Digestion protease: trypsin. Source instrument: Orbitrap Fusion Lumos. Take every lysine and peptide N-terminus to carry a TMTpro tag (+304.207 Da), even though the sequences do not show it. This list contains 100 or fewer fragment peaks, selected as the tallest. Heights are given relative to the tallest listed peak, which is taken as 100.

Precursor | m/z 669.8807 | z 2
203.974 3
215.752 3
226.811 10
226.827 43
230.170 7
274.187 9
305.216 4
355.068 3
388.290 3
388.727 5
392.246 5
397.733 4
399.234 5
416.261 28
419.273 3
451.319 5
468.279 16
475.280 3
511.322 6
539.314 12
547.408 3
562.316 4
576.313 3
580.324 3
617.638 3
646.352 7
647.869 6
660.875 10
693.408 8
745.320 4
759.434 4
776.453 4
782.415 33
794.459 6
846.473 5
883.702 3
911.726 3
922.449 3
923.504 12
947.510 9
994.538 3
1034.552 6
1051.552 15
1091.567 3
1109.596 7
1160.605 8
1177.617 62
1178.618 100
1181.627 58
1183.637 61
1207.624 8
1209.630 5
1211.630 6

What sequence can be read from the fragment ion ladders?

A precursor at m/z 669.8807 with charge 2+ means a neutral mass of 1337.747 Da.

From a start of water plus a proton (19.018), the y ions read from the C-terminal end:
y? 416.261: +397.243 = an unresolved gap
y? 646.352: +230.091 = a gap that may be E + T, or M + V (this step gives no order)
y? 759.434: +113.082 = L/I
y? 846.473: +87.039 = S
y? 947.510: +101.037 = T
Delta (MH+ - last y): 391.24 = S with the terminal +304.21

b-ion series, N-terminus onward, starting at 1.007 (a proton):
b1 392.246: +391.239 = S with the terminal +304.21
b3 580.324: +188.078 = a gap that may be G + M, or S + T (this step gives no order)
b4 693.408: +113.084 = L/I
b5 794.459: +101.051 = T
b6 923.504: +129.045 = E
b7 994.538: +71.034 = A
b8 1051.552: +57.014 = G
The whole peptide (MH+ - H2O) lies 269.19 above the last b ion, matching a gap that may be L/I + R (this step gives no order)

What the steps support is STSLTEAG[gap 269.19]; they leave the rest open. Leu and Ile weigh the same, so both are written L.

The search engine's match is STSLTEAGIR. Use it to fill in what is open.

269.19 = IR (calculated 269.185)
Calculated mass 1337.748 Da; observed 1337.747 Da.

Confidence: 99%
Peak labels:
416.261  y4
646.352  y6
759.434  y7
846.473  y8
947.510  y9
392.246  b1
580.324  b3
693.408  b4
794.459  b5
923.504  b6
994.538  b7
1051.552  b8
399.234  y4-NH3
475.280  b2-H2O
562.316  b3-H2O
776.453  b5-H2O
660.875  p-H2O++
305.216  intact tag